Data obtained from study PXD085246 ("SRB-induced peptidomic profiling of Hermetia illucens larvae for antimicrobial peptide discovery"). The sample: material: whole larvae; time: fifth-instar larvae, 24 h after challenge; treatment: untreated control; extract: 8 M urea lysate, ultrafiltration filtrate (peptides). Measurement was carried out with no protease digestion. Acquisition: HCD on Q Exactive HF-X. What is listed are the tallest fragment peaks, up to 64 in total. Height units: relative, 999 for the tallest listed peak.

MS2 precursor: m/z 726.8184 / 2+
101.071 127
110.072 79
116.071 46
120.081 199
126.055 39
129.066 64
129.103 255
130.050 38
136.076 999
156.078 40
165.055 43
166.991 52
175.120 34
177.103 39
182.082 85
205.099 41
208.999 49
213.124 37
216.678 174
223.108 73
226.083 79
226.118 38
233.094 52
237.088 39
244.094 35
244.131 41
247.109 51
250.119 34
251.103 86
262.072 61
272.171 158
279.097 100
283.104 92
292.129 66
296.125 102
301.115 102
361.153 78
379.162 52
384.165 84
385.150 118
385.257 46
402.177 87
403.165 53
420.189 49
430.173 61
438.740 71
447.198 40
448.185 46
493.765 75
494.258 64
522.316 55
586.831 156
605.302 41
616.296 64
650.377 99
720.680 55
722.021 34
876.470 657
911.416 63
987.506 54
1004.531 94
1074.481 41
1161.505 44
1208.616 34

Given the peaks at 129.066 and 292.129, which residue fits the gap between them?
Peak-to-peak difference 163.063; matches tyrosine (Y), residue mass 163.063.

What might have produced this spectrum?
GAYSYTDKDGVNY (confidence 99%)

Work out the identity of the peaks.
y1 = 182.082, y2 = 296.125, y8 = 911.416, y9 = 1074.481, y10 = 1161.505, b2 = 129.066, b3 = 292.129, b4 = 379.162, y2-NH3 = 279.097, y8-H2O++ = 447.198, b4-H2O = 361.153, a2 = 101.071, immonium Y = 136.076

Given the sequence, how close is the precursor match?
Taking 726.8175 as the calculated m/z, the error equals +1.2 ppm.

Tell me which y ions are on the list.
y1, y2, y8, y9 and y10.